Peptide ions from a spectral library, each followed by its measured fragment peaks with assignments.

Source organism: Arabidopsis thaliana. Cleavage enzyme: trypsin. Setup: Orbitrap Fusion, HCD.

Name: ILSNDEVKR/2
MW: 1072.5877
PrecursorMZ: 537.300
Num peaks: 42
86.0883 2
86.0910 3
86.0974 54 Imm-L/I
94.1567 4
129.1040 1
173.1310 1 internal LS-CO
175.1215 10 y1
199.1508 1
199.1607 2
199.1834 50 a2
201.1263 2 internal LS
202.0851 1 internal SN
227.1789 17 b2
303.2190 3 y2
314.2129 2 b3
317.1144 1 internal SND
380.7079 4 y6(2+)
402.2898 4 y3
415.2185 2 y7-H2O(2+)
415.7122 2 y7-NH3(2+)
424.2245 25 y7(2+)
429.2166 2
446.1604 1 internal SNDE
471.7616 4 y8-H2O(2+)
472.2555 2 y8-NH3(2+)
480.7673 26 y8(2+)
485.7598 1
528.3047 5 precursor-H2O(2+)
528.7988 2 precursor-NH3(2+)
531.3345 10 y4
646.3632 8 y5
743.3818 2 y6-NH3
760.4082 14 y6
812.4058 1
829.4290 2 y7-H2O
830.4145 9 y7-NH3
847.1504 2
847.2498 2
847.4416 100 y7
942.5172 1 y8-H2O
943.5021 2 y8-NH3
960.5268 18 y8
Conf.: 99%

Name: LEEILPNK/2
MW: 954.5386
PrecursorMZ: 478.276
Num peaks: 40
86.0910 6
86.0962 75 Imm-L/I
88.6377 4
96.2143 4
102.0548 13 Imm-E
110.0709 4
129.1017 10 y1-H2O
157.2899 4
175.1184 10
181.0604 5
181.6275 15
197.1286 6
212.1024 17 internal PN
213.0865 4
215.1390 63 a2
217.0821 23
225.0991 6
243.1344 37 b2
245.0765 34
259.0926 7 internal EE
261.1546 13 y2
323.1695 5
340.1981 6 y3-H2O
341.1835 12 y3-NH3
358.2087 100 y3
362.1830 4
372.1763 17 b3
471.2928 20 y4
480.2553 6
481.2607 14
493.2540 9
572.4328 4
584.3786 9 y5
611.2995 18
612.2996 26
629.4556 5
710.3724 5
711.3668 18
713.4190 25 y6
842.4610 9 y7
Conf.: 99%

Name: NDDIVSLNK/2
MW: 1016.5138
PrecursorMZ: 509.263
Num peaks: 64
84.0805 17 Imm-K-NH3
86.0961 73 Imm-L/I
87.0550 32 a1
88.0390 41 Imm-D
120.0804 12
129.1019 41 y1-H2O
130.0859 14 y1-NH3
133.0605 9
136.0755 8
143.0449 5
147.1125 26 y1
159.0913 7
167.0448 7
173.1284 7 internal SL-CO
184.0714 27
185.0555 19
185.1647 15 internal IV-CO
201.1232 20 internal SL
202.0822 29 a2
212.0663 7 b2-H2O
213.0503 16 b2-NH3
213.1597 10 internal IV
226.1184 14
229.1181 14 internal DI
230.0769 71 b2
243.1450 6 y2-H2O
244.0930 5
244.1289 16 y2-NH3
261.1556 61 y2
282.1815 9
286.0669 6
310.0668 6
311.0508 9
315.1663 6 internal SLN
324.1916 7
325.1951 9
326.1342 6
327.0939 6 b3-H2O
328.0775 14 b3-NH3
344.1436 6 internal DDI
345.1040 59 b3
354.1295 10
374.2401 23 y3
397.2079 10
413.1671 7
415.2199 10 internal DIVS
430.1939 7 a4
444.2451 5 y4-NH3
458.1877 9 b4
461.2715 93 y4
512.2441 11
537.2488 6
542.3293 6 y5-H2O
560.3398 100 y5
673.4236 33 y6
675.3793 5
695.3321 6
723.3276 7
724.3287 11
788.4505 42 y7
843.4030 7
871.3994 5
903.4780 13 y8
913.4615 20
Conf.: 99%